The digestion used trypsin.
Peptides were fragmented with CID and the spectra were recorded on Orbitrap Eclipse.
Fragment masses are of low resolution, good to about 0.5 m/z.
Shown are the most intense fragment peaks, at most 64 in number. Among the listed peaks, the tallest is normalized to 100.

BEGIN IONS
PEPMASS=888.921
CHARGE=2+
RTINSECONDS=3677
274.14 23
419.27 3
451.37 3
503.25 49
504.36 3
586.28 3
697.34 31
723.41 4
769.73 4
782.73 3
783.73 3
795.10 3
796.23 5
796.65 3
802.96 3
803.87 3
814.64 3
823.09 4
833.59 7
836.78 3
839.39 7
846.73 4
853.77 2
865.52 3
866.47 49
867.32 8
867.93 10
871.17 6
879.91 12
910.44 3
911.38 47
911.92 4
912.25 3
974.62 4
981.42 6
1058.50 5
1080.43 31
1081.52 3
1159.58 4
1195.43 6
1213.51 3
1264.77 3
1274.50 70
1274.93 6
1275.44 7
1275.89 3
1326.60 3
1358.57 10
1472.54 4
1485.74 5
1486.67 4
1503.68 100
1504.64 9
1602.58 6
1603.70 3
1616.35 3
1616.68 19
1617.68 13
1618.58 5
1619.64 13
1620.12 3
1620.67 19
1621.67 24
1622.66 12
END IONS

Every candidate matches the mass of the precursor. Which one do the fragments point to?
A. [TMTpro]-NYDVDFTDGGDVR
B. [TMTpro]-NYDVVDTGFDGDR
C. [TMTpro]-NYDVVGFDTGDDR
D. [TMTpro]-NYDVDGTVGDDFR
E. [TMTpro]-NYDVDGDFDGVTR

Option A: [TMTpro]-NYDVDFTDGGDVR.

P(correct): 99%
Fragment matches: [(274.14, "y2"), (419.27, "b1"), (503.25, "y5"), (504.36, "y5 isotope"), (697.34, "b3"), (796.23, "b4"), (866.47, "y8"), (867.32, "y8 isotope"), (879.91, "precursor-H2O 2+"), (911.38, "b5"), (981.42, "y9"), (1058.50, "b6"), (1080.43, "y10"), (1081.52, "y10 isotope"), (1159.58, "b7"), (1195.43, "y11"), (1274.50, "b8"), (1358.57, "y12"), (1485.74, "b11-H2O"), (1503.68, "b11"), (1504.64, "b11 isotope"), (1602.58, "b12"), (1603.70, "b12 isotope")]